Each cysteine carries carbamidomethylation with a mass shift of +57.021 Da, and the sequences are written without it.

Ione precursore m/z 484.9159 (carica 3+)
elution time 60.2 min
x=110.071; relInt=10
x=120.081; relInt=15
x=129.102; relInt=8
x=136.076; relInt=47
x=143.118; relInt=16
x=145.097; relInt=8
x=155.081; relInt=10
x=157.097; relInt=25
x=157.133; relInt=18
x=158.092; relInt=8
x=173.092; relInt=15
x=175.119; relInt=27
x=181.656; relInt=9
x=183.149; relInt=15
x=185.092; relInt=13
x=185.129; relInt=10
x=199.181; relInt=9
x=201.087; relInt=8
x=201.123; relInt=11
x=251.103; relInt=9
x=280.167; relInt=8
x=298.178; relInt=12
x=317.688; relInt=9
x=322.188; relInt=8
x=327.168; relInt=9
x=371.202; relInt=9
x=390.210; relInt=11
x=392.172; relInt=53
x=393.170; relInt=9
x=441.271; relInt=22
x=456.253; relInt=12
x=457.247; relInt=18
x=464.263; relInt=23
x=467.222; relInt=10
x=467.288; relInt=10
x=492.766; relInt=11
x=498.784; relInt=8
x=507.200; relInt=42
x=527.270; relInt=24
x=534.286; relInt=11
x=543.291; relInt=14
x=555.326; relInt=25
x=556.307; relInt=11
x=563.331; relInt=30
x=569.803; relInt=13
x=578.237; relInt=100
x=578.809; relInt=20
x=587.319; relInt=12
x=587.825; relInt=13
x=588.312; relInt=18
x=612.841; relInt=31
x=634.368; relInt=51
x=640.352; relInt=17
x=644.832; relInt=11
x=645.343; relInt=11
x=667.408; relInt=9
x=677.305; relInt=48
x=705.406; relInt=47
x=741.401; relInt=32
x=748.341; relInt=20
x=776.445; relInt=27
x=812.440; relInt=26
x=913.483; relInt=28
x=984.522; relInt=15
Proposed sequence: LHAAAVAAAVADCGR [99%]
Mods: only the fixed ones
Chemical formula: C60H101N21O19S
Calculated monoisotopic mass: 1451.7303 Da
Bond coverage: 10 of 14
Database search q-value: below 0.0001
Measured neutral mass: 1451.726 Da
Marked peaks:
y1	175.119
y3	392.172
y4	507.200
y5	578.237
y6	677.305
y7	748.341
b3	322.188
b5	464.263
b6	563.331
b7	634.368
b7²⁺	317.688
b8	705.406
b9	776.445
y1-NH3	158.092
H immonium	110.071

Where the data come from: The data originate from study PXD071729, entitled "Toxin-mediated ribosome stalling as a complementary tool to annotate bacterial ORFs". The sample material stems from Mycobacterium tuberculosis H37Rv. The peptides result from digestion with trypsin. Measurements were performed with Orbitrap Eclipse as the instrument.